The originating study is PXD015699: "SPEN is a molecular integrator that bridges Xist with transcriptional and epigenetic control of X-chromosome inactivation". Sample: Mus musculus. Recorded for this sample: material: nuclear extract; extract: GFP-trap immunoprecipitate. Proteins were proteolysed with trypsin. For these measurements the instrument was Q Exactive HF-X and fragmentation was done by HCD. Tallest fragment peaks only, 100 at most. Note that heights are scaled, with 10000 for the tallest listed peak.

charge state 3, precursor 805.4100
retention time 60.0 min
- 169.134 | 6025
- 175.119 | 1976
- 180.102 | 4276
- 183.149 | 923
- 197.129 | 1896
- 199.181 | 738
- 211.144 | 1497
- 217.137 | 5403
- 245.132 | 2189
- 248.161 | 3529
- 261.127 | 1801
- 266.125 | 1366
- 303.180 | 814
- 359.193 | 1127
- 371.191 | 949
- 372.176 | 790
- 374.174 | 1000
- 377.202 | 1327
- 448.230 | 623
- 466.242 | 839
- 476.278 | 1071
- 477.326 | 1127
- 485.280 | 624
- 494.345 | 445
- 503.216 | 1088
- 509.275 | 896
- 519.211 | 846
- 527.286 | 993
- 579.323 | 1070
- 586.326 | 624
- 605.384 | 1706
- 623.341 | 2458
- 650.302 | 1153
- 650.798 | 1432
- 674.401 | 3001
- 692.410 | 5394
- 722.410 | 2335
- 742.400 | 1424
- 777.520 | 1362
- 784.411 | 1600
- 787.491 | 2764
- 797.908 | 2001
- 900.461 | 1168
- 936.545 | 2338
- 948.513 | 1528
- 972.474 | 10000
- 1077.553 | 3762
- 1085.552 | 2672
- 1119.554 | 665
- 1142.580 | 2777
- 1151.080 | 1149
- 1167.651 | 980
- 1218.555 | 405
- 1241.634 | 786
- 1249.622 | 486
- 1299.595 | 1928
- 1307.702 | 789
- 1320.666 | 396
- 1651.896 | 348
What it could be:
- LM(+15.99)EEIMSEKENKTIVFVETK (55%)
- LMEEIM(+15.99)SEKENKTIVFVETK (45%)
From protein: Probable ATP-dependent RNA helicase DDX5 (Ddx5, Q61656)
Position in protein: 332-351
Organism: Mus musculus
Peak labels (best match):
* 180.102 = y3-H2O^2
* 1077.553 = y18^2
* 248.161 = y2
* 623.341 = y5
* 936.545 = y8
* 722.410 = y6
* 197.129 = b2-CH4SO
* 261.127 = b2
* 948.513 = y16^2
* 377.202 = y3
* 1151.080 = y19^2
* 359.193 = y3-H2O
* 503.216 = int. EEIM
* 476.278 = y4
* 374.174 = int. EIM
* 519.211 = b4
* 372.176 = int. EEI
* 1218.555 = b10-H2O
* 1651.896 = y14